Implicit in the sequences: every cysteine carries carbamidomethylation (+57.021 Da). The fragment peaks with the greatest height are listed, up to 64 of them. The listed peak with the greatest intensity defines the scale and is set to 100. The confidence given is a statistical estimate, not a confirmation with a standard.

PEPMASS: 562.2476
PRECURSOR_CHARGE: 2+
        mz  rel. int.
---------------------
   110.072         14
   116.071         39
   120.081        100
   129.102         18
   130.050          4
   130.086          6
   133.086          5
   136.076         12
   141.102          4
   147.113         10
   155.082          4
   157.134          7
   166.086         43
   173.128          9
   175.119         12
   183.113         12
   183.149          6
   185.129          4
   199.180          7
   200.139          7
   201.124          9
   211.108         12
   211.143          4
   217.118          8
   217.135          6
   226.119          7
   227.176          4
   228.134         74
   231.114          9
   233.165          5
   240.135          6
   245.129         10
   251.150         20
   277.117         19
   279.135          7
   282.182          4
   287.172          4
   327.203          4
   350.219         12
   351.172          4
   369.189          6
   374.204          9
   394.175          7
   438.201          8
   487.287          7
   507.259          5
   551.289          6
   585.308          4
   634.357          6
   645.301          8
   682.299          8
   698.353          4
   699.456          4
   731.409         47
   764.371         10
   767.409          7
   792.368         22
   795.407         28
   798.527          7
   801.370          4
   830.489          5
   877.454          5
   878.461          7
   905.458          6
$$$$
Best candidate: LHVCDGFEF (probable)
Modified residues: only the fixed ones
Chemical formula: C51H70N12O15S
Calculated mass: 1122.4804 Da
Error: +0.2 ppm
Matched intensity: 28%
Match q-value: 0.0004
Neutral mass: 1122.481 Da
Order not shown by the fragments: L1-H2, C4-G6, F7-E8
Peak labels: 110.072: immonium H; 120.081: immonium F; 166.086: y1; 251.150: b2; 277.117: y2-H2O; 350.219: b3; 682.299: b6

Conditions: Species in the dataset: Spodoptera frugiperda and Trichoplusia ni. Experimental condition: strain: Sf21; material: cells; extract: tryptic peptides, high pH reversed-phase prefractionated; method: MaxQuant Andromeda peak list, HCD FTMS. Enzymatic digestion was performed using trypsin. Where isotope peaks gave a fragment's charge, it was converted to its singly charged m/z.